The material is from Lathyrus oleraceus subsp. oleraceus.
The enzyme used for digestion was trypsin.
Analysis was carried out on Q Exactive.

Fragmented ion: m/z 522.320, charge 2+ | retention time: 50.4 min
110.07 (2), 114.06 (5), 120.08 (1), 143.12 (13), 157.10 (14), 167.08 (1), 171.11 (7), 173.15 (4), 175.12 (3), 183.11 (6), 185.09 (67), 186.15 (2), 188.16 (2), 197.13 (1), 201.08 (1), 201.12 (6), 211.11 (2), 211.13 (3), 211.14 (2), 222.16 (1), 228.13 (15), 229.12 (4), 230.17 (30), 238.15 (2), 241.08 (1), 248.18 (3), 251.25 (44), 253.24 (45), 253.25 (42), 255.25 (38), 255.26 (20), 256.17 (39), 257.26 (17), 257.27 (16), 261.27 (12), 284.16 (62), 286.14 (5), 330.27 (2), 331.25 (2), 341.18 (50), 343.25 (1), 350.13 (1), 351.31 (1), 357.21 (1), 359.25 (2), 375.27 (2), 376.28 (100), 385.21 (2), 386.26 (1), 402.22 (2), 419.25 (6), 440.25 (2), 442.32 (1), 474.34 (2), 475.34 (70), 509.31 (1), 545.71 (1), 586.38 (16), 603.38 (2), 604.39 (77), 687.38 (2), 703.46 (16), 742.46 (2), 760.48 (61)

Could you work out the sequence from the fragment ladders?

The neutral mass is 1042.625 Da for the 2+ precursor at m/z 522.320.

Reading the y ions from the C-terminus, with water plus a proton (19.018) as the start:
y1 376.28: +357.26 = K(+229.16)
y2 475.34: +99.06 = V
y3 604.39: +129.05 = E
y4 703.46: +99.07 = V
y5 760.48: +57.02 = G
Spacing between the final y ion and MH+: 283.15 = a gap, left open

b series read N-terminus first; origin at a proton (1.007):
b1 114.06: +113.05 = A with the terminal +42.01
b2 185.09: +71.03 = A
b3 284.16: +99.07 = V
b4 341.18: +57.02 = G
b5 440.25: +99.07 = V
MH+ - H2O - last b ion: 585.37 = a gap, left open

It matches [Acetyl]-AAVGVEVK[TMT6plex], which is 1042.623 Da by calculation.

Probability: 99%
Fragment annotation: b1 (114.06), internal AV-CO (143.12), a2 (157.10), b2-H2O (167.08), internal AV (171.11), b2 (185.09), internal VE-CO (201.12), internal VE-H2O (211.11), internal AVG (228.13), internal VE (229.12), whole tag (230.17), a3 (256.17), b3 (284.16), internal GVE (286.14), b4 (341.18), y1-NH3 (359.25), y1 (376.28), internal VGVE (385.21), b5 (440.25), y2 (475.34), y3-H2O (586.38), y3 (604.39), y4 (703.46), y5-H2O (742.46), y5 (760.48)